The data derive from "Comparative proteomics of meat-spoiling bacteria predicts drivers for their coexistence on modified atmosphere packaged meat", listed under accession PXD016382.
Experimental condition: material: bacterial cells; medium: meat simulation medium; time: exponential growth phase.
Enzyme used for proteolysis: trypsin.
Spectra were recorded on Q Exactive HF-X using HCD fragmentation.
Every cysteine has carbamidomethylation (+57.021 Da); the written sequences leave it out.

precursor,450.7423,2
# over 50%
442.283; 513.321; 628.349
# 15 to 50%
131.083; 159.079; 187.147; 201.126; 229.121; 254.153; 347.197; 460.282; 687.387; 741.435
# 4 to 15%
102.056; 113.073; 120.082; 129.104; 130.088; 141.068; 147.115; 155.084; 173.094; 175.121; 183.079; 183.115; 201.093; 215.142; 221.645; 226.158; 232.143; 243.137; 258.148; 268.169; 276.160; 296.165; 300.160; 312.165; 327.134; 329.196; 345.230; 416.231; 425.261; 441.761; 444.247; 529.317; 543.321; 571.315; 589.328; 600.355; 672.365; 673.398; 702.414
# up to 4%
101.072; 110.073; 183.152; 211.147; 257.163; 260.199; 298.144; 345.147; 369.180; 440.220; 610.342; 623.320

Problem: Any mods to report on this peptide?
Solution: No, none to report.

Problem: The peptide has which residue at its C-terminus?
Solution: That is lysine (K).

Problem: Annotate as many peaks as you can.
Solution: 102.056 = immonium E; 129.104 = y1-H2O; 130.088 = y1-NH3; 147.115 = y1; 201.126 = a2; 229.121 = b2; 258.148 = y2-H2O; 276.160 = y2; 347.197 = y3; 444.247 = y4; 543.321 = y5; 672.365 = y6

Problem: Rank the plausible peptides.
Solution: DLEVPAEK (99%)
Another precursor seems to contribute: GTIDAPIGR/2 at m/z 450.26, with 159.079 = b2; 175.121 = y1; 232.143 = y2; 345.230 = y3; 442.283 = y4; 513.321 = y5; 628.349 = y6; 741.435 = y7